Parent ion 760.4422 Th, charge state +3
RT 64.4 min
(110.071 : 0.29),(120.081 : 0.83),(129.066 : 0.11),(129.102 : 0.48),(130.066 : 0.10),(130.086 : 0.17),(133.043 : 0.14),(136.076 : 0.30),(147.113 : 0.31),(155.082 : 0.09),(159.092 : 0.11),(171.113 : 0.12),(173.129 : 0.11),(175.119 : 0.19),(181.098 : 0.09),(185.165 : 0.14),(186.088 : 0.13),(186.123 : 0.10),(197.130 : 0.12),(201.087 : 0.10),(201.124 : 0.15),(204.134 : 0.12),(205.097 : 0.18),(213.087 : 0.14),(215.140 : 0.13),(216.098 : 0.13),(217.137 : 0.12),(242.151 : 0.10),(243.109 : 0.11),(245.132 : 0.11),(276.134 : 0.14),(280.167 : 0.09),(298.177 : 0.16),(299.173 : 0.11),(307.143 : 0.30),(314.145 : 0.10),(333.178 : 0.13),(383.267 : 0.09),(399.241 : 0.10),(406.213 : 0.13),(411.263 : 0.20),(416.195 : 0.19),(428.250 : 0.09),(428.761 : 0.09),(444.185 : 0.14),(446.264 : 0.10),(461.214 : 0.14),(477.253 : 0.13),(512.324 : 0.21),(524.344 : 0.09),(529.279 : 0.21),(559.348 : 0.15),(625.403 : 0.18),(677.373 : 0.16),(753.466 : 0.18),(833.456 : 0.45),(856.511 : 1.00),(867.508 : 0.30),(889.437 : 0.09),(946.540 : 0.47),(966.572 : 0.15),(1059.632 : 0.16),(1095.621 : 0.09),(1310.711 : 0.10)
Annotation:
y1-H2O: 129.10
y1-NH3: 130.09
y1: 147.11
b2: 186.12
y2: 204.13
int PTV-H2O: 280.17
int PTV: 298.18
y3: 333.18
b4: 399.24
int IPTV: 411.26
y4-H2O: 428.25
y8(2+): 428.76
y4: 446.26
b5: 512.32
int PTVLI: 524.34
y5: 559.35
b6: 625.40
b7: 753.47
y8: 856.51
b8: 867.51
b9: 966.57
b10: 1095.62
b12: 1310.71
Best hit: KGNVILQNVETNIPTVLIEGK (90%)
Modified residues: none
Precursor error: +6.6 ppm
Share of listed intensity explained: 39%
Bonds covered: 15 of 20
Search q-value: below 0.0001
From protein: A-type potassium channel modulatory protein DPP6 (DPP6, A0A5F9CZP5)
Probably co-isolated: FGANAILGVSLAVC[Carbamidomethyl]K [z=2] - b2 205.10, b3 276.13, y2 307.14, y3 406.21, b5 461.21, y4 477.25, y8 833.46, y9 946.54, y10 1059.63

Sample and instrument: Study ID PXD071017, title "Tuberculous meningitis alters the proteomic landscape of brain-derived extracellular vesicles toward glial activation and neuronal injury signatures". Source species: Oryctolagus cuniculus. Sample details: material: brain-derived extracellular vesicles. The proteins had been digested by trypsin. MS/MS acquired on Orbitrap Exploris 240.